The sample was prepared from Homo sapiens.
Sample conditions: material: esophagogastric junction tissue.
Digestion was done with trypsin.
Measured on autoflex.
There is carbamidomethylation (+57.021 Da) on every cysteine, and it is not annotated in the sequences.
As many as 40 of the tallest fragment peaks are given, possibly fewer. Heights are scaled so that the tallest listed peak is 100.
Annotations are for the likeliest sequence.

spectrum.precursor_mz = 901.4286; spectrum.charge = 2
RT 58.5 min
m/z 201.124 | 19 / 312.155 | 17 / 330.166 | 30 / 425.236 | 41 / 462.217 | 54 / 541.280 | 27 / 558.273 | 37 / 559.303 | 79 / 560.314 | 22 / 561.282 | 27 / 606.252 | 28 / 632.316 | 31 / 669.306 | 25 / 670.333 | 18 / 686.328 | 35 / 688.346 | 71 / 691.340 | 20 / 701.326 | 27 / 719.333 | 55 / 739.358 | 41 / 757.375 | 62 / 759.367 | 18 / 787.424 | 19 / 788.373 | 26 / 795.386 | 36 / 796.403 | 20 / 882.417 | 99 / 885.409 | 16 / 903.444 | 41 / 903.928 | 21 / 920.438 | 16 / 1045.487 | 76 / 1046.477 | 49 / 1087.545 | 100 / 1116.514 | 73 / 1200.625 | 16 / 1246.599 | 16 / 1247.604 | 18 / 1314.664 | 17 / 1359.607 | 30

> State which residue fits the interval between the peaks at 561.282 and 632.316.
The separation is 71.034, consistent with alanine (A) at residue mass 71.037.

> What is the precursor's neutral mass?
The m/z less the proton mass (1.00728), all multiplied by 2, is 1800.843 Da.

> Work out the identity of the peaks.
201.124: a2+, 312.155: b3-H2O+, 330.166: b3+, 425.236: b4-H2O+, 462.217: y4+, 558.273: b5+, 561.282: y5+, 632.316: y6+, 669.306: b6-NH3+, 686.328: b6+, 739.358: b7-H2O+, 757.375: b7+, 795.386: y7+, 882.417: y8+, 920.438: b8+, 1045.487: y9+, 1116.514: y10+, 1359.607: y12+

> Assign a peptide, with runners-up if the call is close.
DLTLDQAYSYAVEN[Deamidated]AK (0.90)

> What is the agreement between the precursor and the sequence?
Theory gives m/z 901.4282; the error is then +0.5 ppm.

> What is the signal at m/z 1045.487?
m/z 1045.487 is identified as y9+, representing the last 9 residues (YSYAVENAK), charge 1+.

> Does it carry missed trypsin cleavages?
No site was missed.

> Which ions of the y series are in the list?
y4, y5, y6, y7, y8, y9, y10 and y12.